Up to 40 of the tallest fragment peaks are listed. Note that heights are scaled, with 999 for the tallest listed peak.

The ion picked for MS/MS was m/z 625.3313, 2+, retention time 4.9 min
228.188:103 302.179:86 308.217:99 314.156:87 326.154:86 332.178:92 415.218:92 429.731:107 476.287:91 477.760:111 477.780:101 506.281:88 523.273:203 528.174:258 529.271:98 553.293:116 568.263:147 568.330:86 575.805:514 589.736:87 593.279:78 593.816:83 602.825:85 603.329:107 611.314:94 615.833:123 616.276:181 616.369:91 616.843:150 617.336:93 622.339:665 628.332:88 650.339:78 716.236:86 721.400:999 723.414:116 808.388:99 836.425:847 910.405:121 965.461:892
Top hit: (+57.02)-VKEDVVNYAR 0.25; or VK(+57.02)EDVVNYAR 0.15
Measured neutral mass: 1248.648 Da
Peak assignments under the best match:
b4: 529.271
b5-NH3: 611.314
y5: 622.339
b5: 628.332
y6: 721.400
y7: 836.425
y8: 965.461

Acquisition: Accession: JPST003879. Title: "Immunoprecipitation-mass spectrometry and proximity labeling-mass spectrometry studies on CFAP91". The sample was prepared from Mus musculus. Sample details: method: nanoLC-MS/MS, timsTOF Pro. Digestion: trypsin.